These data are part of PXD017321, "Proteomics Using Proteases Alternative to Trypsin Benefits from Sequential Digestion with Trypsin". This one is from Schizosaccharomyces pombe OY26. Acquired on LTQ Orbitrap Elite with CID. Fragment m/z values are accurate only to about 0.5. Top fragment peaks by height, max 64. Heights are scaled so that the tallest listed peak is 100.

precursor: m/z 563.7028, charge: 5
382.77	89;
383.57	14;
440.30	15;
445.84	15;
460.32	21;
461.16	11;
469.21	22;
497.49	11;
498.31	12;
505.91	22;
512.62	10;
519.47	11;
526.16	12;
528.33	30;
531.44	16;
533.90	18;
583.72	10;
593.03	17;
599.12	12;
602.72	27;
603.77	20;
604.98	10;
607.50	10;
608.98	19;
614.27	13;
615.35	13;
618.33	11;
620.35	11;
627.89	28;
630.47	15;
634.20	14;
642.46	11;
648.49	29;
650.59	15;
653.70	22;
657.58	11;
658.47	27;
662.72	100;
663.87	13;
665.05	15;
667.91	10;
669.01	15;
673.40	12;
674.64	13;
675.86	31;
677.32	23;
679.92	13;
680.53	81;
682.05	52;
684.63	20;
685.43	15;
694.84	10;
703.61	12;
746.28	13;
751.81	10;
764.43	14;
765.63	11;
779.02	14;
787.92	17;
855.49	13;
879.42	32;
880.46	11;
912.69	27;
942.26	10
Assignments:
  677.32 y(5)
  764.43 y(6)
  382.77 y(6)²⁺
  879.42 y(7)
  682.05 y(12)²⁺
  662.72 b(12)²⁺
  855.49 b(16)²⁺
  880.46 y(7) isotope
Sequences that fit:
* PAGTKEQIEC[Carbamidomethyl]PLKGVTLLN[Deamidated]SPRYNK (80%)
* PAGTKEQIEC[Carbamidomethyl]PLKGVTLLNSPRYN[Deamidated]K (5%)
Same sequence; the site is what is uncertain.
Protein match: NAD-dependent malic enzyme (mae2, P40375) | Position in protein: 2-26 | Precursor neutral mass: 2813.478 Da